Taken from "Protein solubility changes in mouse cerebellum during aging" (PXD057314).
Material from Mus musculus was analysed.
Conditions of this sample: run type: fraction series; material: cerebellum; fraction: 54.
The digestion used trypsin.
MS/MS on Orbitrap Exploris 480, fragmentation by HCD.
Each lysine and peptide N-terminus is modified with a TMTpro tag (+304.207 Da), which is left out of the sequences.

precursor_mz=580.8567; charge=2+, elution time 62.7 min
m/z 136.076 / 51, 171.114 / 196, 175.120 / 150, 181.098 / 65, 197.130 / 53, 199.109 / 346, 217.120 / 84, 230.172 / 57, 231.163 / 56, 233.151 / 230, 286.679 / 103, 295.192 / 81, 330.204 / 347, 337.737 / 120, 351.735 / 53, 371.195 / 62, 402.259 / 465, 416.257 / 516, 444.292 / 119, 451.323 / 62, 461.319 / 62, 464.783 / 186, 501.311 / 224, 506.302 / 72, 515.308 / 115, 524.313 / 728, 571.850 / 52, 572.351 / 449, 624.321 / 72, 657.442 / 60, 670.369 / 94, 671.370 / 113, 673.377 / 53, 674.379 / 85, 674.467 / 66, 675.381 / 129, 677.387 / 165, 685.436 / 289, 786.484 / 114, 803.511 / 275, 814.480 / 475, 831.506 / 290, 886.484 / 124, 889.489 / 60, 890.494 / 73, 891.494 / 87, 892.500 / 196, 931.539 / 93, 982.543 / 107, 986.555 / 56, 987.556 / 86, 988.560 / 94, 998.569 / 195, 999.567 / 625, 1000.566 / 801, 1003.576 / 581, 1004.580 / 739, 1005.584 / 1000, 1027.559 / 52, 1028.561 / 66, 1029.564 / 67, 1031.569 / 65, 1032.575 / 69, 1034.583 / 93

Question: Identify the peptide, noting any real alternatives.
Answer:
* RQLEPTL, 85%

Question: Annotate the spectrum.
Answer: 233.15 (y(2)); 330.20 (y(3)); 371.20 (int(QLE)); 416.26 (b(4)++); 461.32 (b(1)); 464.78 (b(5)++); 506.30 (b(6)-H2O++); 515.31 (b(6)++); 571.85 (p-H2O++); 572.35 (b(2)-NH3); 674.47 (a(3)); 685.44 (b(3)-NH3); 803.51 (a(4)); 814.48 (b(4)-NH3); 831.51 (b(4))

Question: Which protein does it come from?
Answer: Charged multivesicular body protein 7 (Chmp7, Q8R1T1), residues 445 to 451.

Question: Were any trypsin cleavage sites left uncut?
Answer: 1, located after R1.

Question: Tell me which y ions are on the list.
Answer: y2 and y3.